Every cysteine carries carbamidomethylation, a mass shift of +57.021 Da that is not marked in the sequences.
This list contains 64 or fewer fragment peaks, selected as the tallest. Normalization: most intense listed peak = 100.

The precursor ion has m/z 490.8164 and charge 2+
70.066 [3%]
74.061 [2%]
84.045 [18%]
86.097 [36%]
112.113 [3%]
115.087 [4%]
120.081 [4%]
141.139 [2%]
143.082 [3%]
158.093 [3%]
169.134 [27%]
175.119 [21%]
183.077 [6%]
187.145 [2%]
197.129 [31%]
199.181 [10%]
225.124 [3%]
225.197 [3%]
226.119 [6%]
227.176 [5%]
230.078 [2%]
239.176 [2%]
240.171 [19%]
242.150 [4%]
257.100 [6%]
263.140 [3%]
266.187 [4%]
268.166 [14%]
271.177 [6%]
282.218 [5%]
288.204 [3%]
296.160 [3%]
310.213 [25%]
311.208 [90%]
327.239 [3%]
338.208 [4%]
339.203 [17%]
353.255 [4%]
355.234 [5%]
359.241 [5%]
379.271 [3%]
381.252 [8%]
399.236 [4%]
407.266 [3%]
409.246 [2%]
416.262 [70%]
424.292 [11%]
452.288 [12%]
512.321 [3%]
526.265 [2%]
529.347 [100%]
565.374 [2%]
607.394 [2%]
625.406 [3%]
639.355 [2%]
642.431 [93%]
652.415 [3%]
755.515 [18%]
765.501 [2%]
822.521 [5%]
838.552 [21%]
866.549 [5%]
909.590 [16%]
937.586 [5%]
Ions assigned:
y1 +R: 175.119
y3 +LQ: 416.262
y4 +L: 529.347
y5 +L: 642.431
b3 +PLG: 268.166
b4 +A: 339.203
b5 +L: 452.288
b6 +L: 565.374
y1-NH3: 158.093
y3-NH3: 399.236
y4-NH3: 512.321
y5-NH3: 625.406
y8-NH3: 866.549
a3: 240.171
a4: 311.208
a5: 424.292
internal LL-CO: 199.181
internal LL: 227.176
internal LQ: 242.150
internal LLQ: 355.234
imm(P): 70.066
imm(Q-NH3): 84.045
imm(L/I): 86.097
Ranked matches:
1. PLGALLLQR - 0.75
2. none of these - 0.25
Precursor neutral mass: 979.618 Da

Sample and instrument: Sampled organism(s): Sordaria macrospora. The peptides result from digestion with trypsin. Instrument for these spectra: Q Exactive HF. Multiply charged fragments may be listed at their singly charged m/z, since the data were charge-deconvoluted.